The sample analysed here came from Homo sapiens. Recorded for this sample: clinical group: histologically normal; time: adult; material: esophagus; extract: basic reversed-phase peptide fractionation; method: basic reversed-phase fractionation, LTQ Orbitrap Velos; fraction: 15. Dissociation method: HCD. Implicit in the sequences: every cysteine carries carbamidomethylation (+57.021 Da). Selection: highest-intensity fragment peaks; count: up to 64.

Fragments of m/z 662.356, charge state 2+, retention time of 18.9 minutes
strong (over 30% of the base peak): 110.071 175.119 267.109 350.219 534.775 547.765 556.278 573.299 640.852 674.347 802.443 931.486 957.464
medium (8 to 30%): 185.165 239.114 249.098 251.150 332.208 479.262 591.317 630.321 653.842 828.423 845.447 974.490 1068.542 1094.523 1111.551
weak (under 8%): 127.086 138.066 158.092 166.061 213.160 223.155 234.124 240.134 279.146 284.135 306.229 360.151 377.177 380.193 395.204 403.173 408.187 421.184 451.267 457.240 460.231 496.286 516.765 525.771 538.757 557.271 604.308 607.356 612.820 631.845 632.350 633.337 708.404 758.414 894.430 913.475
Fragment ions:
imm H: 110.071
b3+: 350.219
y5+: 573.299
y6+: 674.347
y9-NH3++: 547.765
y1+: 175.119
int(HE): 267.109
y9++: 556.278
y8-NH3+: 957.464
a2+: 185.165
y8+: 974.490
y7-NH3+: 828.423
y7+: 845.447
int(LH): 251.150
b4+: 479.262
int(HE-CO): 239.114
int(HE-H2O): 249.098
b3-H2O+: 332.208
y9-NH3+: 1094.523
y9+: 1111.551
precursor-NH3++: 653.842
y10-NH3++: 604.308
y3+: 377.177
int(LHE): 380.193
y10++: 612.820
b5-H2O+: 632.350
b2+: 213.160
y3-NH3+: 360.151
y1-NH3+: 158.092
b5-NH3+: 633.337
int(LH-CO): 223.155
a4+: 451.267
Best match: VLHEK[+43.0058]TPVSDR
Conf.: 99%
PTMs: carbamylation on K5
Elemental formula: C56H94N18O19
Monoisotopic mass: 1322.6943 Da
Matched intensity: 63%
Protein match: Albumin (ALB, P02768)
Measured neutral mass: 1322.697 Da